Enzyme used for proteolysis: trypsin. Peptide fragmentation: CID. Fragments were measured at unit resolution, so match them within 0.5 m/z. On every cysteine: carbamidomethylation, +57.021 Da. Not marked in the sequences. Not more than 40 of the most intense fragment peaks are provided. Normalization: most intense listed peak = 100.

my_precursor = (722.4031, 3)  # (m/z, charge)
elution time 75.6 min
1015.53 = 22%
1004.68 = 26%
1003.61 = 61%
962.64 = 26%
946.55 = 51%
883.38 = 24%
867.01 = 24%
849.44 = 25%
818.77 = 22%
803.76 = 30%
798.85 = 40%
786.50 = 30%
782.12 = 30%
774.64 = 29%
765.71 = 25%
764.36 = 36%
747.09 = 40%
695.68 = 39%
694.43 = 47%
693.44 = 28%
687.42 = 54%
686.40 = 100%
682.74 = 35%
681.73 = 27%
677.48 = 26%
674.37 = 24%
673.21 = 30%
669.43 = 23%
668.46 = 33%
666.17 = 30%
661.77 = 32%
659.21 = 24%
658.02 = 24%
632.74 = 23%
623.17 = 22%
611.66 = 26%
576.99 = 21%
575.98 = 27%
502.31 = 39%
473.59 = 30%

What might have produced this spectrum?
ELFGLLTQLFGPYPSLLEK
Reliability: 99%
Other contenders: -

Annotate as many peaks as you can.
| m/z | ion |
|---|---|
| 502.31 | y4+ |
| 575.98 | y10++ |
| 659.21 | b12++ |
| 686.40 | y6+ |
| 687.42 | y6+ isotope |
| 747.09 | y13++ |
| 803.76 | y14++ |
| 849.44 | y7+ |
| 946.55 | y8+ |
| 1003.61 | y9+ |
| 1004.68 | y9+ isotope |
| 1015.53 | b9+ |

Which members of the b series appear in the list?
b9 and b12.

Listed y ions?
y4, y6, y7, y8, y9, y10, y13 and y14.

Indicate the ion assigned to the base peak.
Peak at m/z 686.40, assigned y6+: the last 6 residues (PSLLEK), charge 1+.

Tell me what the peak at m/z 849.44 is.
At m/z 849.44: y7+, corresponding to the last 7 residues (YPSLLEK), charge 1+.